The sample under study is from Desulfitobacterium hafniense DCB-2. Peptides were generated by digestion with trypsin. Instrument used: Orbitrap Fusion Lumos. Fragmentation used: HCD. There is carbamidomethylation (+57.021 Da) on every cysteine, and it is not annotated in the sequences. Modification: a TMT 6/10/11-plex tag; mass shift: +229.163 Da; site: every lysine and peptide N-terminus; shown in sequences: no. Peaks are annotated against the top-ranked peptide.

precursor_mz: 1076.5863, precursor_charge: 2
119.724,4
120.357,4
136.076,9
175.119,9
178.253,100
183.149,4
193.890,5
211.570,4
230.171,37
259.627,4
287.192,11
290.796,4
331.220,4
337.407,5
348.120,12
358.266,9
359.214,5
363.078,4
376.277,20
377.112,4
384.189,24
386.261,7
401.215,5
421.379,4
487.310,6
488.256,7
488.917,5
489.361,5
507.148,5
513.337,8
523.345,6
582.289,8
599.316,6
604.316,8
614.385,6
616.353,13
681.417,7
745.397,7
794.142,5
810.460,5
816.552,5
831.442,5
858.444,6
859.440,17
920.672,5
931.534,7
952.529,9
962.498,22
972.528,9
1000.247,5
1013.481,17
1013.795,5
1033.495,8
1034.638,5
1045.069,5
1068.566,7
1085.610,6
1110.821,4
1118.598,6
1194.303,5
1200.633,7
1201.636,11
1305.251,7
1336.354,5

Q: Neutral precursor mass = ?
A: 2151.158 Da = 2 × (m/z − 1.00728).

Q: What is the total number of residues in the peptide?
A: Its length is 16 residues.

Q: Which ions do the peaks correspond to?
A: 376.277 y(1), 523.345 y(2), 681.417 y(4), 810.460 y(5), 952.529 y(7), 287.192 b(1), 386.261 b(2), 487.310 b(3), 616.353 b(4), 745.397 b(5), 859.440 b(6), 972.528 b(7), 1085.610 b(8), 1200.633 b(9), 358.266 a(2), 831.442 a(6), 230.171 tag ion

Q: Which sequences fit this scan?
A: GVTEENLLDAAESAFK (prob. 99%)

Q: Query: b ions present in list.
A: b1, b2, b3, b4, b5, b6, b7, b8 and b9.

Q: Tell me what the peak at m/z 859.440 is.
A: Identity of m/z 859.440: b(6) - the first 6 residues (GVTEEN), charge 1+.

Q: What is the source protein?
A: Radical SAM domain protein (Dhaf_4341, B8FUS6), residues 389 to 404.

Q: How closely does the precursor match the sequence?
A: Computed m/z 1076.5805, giving +5.4 ppm error.